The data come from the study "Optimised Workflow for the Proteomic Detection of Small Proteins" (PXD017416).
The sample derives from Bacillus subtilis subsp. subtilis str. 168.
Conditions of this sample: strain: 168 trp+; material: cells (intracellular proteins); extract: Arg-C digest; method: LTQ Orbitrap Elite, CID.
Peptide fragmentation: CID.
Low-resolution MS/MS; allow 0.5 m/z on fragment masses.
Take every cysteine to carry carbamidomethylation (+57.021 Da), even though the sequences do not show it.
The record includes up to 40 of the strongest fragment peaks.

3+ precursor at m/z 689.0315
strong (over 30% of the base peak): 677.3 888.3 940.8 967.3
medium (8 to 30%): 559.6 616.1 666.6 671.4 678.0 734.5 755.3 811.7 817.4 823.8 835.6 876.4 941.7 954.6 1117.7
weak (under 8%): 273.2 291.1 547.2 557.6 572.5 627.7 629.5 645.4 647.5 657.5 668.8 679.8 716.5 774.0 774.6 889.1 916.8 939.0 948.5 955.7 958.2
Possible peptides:
* VADLEKQVAYLTSKVEGTN (99%)
Monoisotopic mass: 2064.0739 Da | Intensity explained: 64% | Bond coverage: 10 of 18 | Organism: Bacillus subtilis | Order not fixed by the main ion series: V1-A9
Peak identities:
291.1: y3
647.5: y6
734.5: y7
835.6: y8
948.5: y9
954.6: b9
1117.7: b10
559.6: b10++
616.1: b11++
666.6: b12++
774.0: b14++
823.8: b15++
888.3: b16++
916.8: b17++
967.3: b18++
273.2: y3-H2O
629.5: y6-H2O
716.5: y7-H2O
817.4: y8-H2O
657.5: b12-H2O++
958.2: b18-H2O++
955.7: b9 isotope